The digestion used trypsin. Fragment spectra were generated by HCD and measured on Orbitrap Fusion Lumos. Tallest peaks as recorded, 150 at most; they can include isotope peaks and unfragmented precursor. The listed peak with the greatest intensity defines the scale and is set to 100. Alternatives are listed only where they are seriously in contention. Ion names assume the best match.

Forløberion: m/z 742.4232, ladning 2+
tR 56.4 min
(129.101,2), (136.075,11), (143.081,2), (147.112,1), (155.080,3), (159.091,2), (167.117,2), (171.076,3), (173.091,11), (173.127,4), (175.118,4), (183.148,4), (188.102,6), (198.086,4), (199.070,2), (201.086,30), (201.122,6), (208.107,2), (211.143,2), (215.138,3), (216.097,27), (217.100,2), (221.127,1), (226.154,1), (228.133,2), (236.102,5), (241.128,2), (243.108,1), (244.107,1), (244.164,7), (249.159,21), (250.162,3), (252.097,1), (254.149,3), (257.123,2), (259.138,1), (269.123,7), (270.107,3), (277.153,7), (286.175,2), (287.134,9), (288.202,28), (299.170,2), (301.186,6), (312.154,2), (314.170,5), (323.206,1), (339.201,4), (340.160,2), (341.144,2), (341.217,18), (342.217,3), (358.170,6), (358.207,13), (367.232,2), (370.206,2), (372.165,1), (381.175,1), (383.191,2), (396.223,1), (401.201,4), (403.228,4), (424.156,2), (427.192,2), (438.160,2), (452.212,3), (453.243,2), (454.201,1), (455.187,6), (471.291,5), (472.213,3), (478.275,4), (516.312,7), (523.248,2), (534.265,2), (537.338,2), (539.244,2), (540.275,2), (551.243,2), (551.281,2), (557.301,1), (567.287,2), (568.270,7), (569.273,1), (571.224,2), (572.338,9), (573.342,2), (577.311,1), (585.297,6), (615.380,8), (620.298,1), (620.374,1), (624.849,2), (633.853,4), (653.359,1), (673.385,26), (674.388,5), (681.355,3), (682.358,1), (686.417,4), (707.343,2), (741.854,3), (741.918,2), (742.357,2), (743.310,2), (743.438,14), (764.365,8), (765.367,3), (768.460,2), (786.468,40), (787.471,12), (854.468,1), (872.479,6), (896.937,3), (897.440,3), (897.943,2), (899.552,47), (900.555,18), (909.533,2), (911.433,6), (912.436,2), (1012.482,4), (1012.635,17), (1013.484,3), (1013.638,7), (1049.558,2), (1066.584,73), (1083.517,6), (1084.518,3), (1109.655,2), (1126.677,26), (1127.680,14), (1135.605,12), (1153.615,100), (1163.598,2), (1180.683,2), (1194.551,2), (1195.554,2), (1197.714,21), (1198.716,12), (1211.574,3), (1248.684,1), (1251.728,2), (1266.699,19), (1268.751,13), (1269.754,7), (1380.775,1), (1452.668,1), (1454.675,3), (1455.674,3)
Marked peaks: 147.112 = y1 | 244.164 = y2 | 301.186 = y3 | 358.207 = y4 | 471.291 = y5 | 572.338 = y6 | 673.385 = y7 | 786.468 = y8 | 899.552 = y9 | 1012.635 = y10 | 1126.677 = y11 | 1197.714 = y12 | 1268.751 = y13 | 216.097 = b2 | 287.134 = b3 | 358.170 = b4 | 472.213 = b5 | 585.297 = b6 | 129.101 = y1-18 | 226.154 = y2-18 | 768.460 = y8-18 | 1109.655 = y11-17 | 1180.683 = y12-17 | 1251.728 = y13-17 | 198.086 = b2-18 | 199.070 = b2-17 | 269.123 = b3-18 | 270.107 = b3-17 | 340.160 = b4-18 | 341.144 = b4-17 | 454.201 = b5-18 | 455.187 = b5-17 | 567.287 = b6-18 | 568.270 = b6-17 | 681.355 = b7-17 | 188.102 = a2 | 259.138 = a3 | 557.301 = a6 | 228.133 = int(IGG) | 257.123 = int(AAN) | 299.170 = int(ANL) | 341.217 = int(NLL) | 370.206 = int(AANL) | 217.100 = b2 iso1 | 342.217 = int(NLL) iso1 | 569.273 = b6-17 iso1 | 573.342 = y6 iso1 | 674.388 = y7 iso1 | 682.358 = b7-17 iso1 | 787.471 = y8 iso1 | 900.555 = y9 iso1 | 1013.638 = y10 iso1 | 1127.680 = y11 iso1 | 1198.716 = y12 iso1 | 1269.754 = y13 iso1
Proposed peptide: NTAANLLLTTIGGPK
Probability correct: 99%
Modified residues: none
Precursor mass error: -5.9 ppm
Matched intensity: 45%
Bond coverage: 13 of 14
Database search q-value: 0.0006
Observed mass: 1482.832 Da
Specificity: one end was not made by the enzyme
Order not shown by the fragments: N1-T2